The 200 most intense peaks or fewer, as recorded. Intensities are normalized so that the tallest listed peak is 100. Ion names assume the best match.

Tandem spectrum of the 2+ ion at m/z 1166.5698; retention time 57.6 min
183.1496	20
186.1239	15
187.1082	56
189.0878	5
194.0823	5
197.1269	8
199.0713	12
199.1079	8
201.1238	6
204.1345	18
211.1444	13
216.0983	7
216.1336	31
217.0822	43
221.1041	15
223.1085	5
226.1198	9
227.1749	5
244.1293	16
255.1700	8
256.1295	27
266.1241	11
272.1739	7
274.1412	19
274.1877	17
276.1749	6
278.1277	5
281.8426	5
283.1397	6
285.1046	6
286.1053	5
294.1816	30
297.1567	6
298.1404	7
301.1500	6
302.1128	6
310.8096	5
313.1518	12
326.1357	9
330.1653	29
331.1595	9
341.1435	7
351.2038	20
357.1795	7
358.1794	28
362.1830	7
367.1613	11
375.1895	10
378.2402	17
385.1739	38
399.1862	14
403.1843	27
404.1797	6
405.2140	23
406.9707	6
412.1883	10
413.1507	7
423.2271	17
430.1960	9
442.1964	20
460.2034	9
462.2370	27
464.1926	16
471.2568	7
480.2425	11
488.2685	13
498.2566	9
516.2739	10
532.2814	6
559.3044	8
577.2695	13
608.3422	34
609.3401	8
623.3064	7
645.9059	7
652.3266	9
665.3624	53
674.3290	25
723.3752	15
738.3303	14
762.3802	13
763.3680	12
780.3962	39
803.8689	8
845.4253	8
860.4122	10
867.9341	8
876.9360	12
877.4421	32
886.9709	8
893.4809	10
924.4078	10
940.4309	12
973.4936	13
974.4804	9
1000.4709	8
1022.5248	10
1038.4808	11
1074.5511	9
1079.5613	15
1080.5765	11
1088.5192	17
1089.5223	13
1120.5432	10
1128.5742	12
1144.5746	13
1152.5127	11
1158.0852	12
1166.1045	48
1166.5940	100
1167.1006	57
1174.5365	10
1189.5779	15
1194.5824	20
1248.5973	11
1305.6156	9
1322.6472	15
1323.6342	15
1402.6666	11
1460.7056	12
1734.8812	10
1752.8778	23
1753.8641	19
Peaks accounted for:
187.1082	b2
780.3962	y6
385.1739	b4-H2O
294.1816	y2
330.1653	internal SEL
358.1794	internal PIM[Oxidation]
256.1295	b3-H2O
403.1843	b4
405.2140	y3-H2O
1752.8778	y14-CH4SO
1194.5824	y9
274.1412	b3
423.2271	y3
1079.5613	y8
1322.6472	y10
738.3303	internal PIM[Oxidation]HQD
762.3802	y6-H2O
763.3680	y6-NH3
1120.5432	b10-H2O
516.2739	b5
893.4809	y7
860.4122	y13++
375.1895	a4
498.2566	b5-H2O
1305.6156	y10-NH3
803.8689	y12++
471.2568	internal LNGK[Carboxymethyl]
Match: SVSELPIM[Oxidation]HQDWLNGK[Carboxymethyl]EFK
Confidence: 0.45

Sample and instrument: Digestion protease: trypsin. The peptide ions were fragmented by HCD; the mass spectrometer was Q Exactive.